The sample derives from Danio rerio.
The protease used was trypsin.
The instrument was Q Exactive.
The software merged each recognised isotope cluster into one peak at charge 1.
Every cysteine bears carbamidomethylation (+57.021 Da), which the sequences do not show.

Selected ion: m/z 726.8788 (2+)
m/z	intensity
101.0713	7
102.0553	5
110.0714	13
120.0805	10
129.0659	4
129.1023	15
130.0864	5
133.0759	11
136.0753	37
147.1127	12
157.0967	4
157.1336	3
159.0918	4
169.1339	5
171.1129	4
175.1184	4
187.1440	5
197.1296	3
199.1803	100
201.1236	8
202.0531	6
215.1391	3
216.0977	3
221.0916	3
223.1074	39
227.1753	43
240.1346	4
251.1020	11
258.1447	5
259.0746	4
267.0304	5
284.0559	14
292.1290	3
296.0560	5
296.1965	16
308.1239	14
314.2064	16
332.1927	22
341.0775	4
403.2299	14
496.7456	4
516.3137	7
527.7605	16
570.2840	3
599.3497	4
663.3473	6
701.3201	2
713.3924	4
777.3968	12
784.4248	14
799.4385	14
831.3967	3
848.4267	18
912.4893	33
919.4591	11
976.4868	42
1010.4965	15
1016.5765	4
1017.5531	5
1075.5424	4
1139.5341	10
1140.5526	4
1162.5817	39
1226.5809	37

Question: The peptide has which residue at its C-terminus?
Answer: Residue: lysine (K).

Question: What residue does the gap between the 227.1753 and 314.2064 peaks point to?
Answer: For a gap of 87.0311, the match is serine (S), with residue mass 87.0320.

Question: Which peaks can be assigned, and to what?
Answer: immonium Q 101.0713 | int(GA) 129.0659 | y1-H2O 129.1023 | y1-NH3 130.0864 | immonium Y 136.0753 | y1 147.1127 | a2 199.1803 | int(IS) 201.1236 | int(YG) 221.0916 | int(SY-CO) 223.1074 | b2 227.1753 | int(SY) 251.1020 | y2-NH3 258.1447 | int(YGA) 292.1290 | b3-H2O 296.1965 | int(SYG) 308.1239 | b3 314.2064 | y3 332.1927 | y4 403.2299 | y5 516.3137 | y11++ 570.2840 | y6-CH4SO 599.3497 | y6 663.3473 | y7-CH4SO 713.3924 | y7 777.3968 | y8-CH4SO 784.4248 | y8-NH3 831.3967 | y8 848.4267 | y10-CH4SO 912.4893 | y9 919.4591 | y10 976.4868 | y12-CH4SO 1162.5817 | y12 1226.5809

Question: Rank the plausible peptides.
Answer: LISYGAANM[Oxidation]LAGQK [confident, 99%]